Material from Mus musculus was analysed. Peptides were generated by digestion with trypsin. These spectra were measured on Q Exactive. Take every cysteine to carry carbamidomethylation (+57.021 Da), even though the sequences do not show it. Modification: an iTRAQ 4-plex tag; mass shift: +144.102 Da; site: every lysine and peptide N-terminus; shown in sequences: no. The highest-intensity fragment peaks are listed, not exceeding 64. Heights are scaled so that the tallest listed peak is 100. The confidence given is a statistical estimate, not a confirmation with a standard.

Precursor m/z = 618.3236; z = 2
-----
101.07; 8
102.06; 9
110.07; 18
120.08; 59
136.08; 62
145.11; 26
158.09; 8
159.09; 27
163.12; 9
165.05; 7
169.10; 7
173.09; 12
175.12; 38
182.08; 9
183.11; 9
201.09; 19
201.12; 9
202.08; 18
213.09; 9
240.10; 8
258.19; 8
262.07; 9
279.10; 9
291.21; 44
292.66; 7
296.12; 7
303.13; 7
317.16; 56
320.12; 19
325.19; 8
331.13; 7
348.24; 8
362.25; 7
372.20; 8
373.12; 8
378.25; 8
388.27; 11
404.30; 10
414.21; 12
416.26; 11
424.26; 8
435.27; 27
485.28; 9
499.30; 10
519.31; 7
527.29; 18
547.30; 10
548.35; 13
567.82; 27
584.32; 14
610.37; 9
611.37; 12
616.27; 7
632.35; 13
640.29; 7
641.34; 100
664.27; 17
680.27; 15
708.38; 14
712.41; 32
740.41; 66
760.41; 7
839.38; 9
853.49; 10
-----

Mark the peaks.
y1 at 182.08, y2 at 296.12, b2 at 317.16, b3 at 414.21, b4 at 527.29, b5 at 584.32, b6 at 641.34, b7 at 740.41, b8 at 853.49, y2-NH3 at 279.10, a4 at 499.30, a7 at 712.41, int(PLGG) at 325.19, int(PLGGV) at 424.26, immonium Y at 136.08, intact tag at 145.11

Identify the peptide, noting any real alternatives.
1. GDPLGGVISNY, 99%

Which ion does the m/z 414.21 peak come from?
The annotation at m/z 414.21 is b3, which stands for the first 3 residues (GDP), charge 1+.

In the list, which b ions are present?
b2, b3, b4, b5, b6, b7 and b8.